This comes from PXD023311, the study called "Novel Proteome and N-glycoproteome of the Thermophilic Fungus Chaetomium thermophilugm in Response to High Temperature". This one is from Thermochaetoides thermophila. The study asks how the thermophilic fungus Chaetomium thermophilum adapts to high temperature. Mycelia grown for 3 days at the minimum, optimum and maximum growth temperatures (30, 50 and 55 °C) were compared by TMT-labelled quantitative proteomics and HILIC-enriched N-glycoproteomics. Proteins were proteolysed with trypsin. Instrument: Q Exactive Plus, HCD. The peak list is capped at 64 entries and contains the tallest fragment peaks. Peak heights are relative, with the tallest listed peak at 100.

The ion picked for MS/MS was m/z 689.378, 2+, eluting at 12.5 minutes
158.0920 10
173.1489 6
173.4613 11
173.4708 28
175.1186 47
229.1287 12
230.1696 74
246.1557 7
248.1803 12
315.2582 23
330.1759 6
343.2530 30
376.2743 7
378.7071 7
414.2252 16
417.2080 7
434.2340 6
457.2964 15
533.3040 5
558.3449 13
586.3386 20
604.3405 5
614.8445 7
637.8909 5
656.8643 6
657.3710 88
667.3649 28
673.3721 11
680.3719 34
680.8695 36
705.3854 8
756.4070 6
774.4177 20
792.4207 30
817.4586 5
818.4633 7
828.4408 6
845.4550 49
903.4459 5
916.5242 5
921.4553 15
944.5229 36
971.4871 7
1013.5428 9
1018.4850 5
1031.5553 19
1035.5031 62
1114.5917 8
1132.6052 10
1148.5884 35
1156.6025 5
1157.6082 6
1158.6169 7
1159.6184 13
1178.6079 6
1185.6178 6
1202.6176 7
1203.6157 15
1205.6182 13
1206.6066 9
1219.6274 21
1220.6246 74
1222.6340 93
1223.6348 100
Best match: [+229.1629]-LNESTAVSTAR
Reliability: firm, 99%
PTMs: a TMT 6/10/11-plex tag on the N-terminus; Formula: C54[13C]4H101N16[15N]O21; Theoretical neutral mass: 1376.7462 Da; Bond coverage: 10 of 10; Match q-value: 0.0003; From protein: N-acetyltransferase domain-containing protein (CTHT_0061500, G0SFB9); Residues whose order the peaks leave open: none
Assignments: 175.1186 is y(1) +R, 246.1557 is y(2) +A, 434.2340 is y(4) +ST, 533.3040 is y(5) +V, 604.3405 is y(6) +A, 705.3854 is y(7) +T, 792.4207 is y(8) +S, 921.4553 is y(9) +E, 1035.5031 is y(10) +N, 343.2530 is b(1) +[+229.1629]-L, 457.2964 is b(2) +N, 586.3386 is b(3) +E, 673.3721 is b(4) +S, 774.4177 is b(5) +T, 845.4550 is b(6) +A, 944.5229 is b(7) +V, 1031.5553 is b(8) +S, 1132.6052 is b(9) +T, 158.0920 is y(1)-NH3, 229.1287 is y(2)-NH3, 330.1759 is y(3)-NH3, 417.2080 is y(4)-NH3, 903.4459 is y(9)-H2O, 1018.4850 is y(10)-NH3, 756.4070 is b(5)-H2O, 1013.5428 is b(8)-H2O, 1114.5917 is b(9)-H2O, 315.2582 is a(1), 558.3449 is a(3), 817.4586 is a(6), 916.5242 is a(7), 680.3719 is precursor-H2O++, 680.8695 is precursor-NH3++, 230.1696 is tag ion